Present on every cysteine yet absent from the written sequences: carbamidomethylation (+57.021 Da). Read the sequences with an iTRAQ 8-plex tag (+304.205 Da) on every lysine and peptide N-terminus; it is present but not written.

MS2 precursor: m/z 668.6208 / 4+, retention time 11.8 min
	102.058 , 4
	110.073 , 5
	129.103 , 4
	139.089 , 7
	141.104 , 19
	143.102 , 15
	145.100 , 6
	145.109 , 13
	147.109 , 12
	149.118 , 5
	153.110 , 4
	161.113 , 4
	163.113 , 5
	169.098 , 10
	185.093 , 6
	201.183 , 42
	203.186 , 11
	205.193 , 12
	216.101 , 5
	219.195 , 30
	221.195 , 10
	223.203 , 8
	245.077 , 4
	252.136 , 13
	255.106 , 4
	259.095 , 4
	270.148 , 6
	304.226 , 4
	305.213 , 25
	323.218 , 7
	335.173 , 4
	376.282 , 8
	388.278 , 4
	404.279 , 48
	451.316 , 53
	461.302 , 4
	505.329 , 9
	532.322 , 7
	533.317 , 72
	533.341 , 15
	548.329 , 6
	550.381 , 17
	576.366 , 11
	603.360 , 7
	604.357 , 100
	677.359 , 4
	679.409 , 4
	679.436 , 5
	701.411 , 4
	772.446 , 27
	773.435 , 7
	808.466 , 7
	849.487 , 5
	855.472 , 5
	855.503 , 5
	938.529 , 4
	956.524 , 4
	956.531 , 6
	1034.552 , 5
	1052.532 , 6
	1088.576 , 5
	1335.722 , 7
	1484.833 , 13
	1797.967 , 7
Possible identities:
* VEAPATTNVKDEEEVK: high, 99%
Modified residues: only the fixed ones; Elemental formula: C95[13C]21H195N28[15N]3O39; Theoretical neutral mass: 2670.4844 Da; Share of listed intensity explained: 57%; Backbone bonds with an ion: 13 of 15; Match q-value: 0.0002; Species: Arachis hypogaea; Order taken from the database: D11-E12
Assigned peaks: int. AP (169.10), int. DE (245.08), tag ion (305.21), a1 (376.28), b1 (404.28), y1 (451.32), a2 (505.33), b2 (533.32), int. KD (548.33), y2 (550.38), a3 (576.37), b3 (604.36), y3 (679.44), b4 (701.41), b5 (772.45), y4 (808.47), y9++ (849.49), b6-H2O (855.47), b7-H2O (956.53), y13++ (1034.55), y6 (1052.53), b8 (1088.58), y7 (1484.83)

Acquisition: The origin of the sample is Arachis hypogaea. The sample: run type: fraction series; material: shell; extract: high-pH reversed-phase peptide fraction; itraq channels: mixed treatment conditions. Cleaved with trypsin. Spectra from TripleTOF 5600.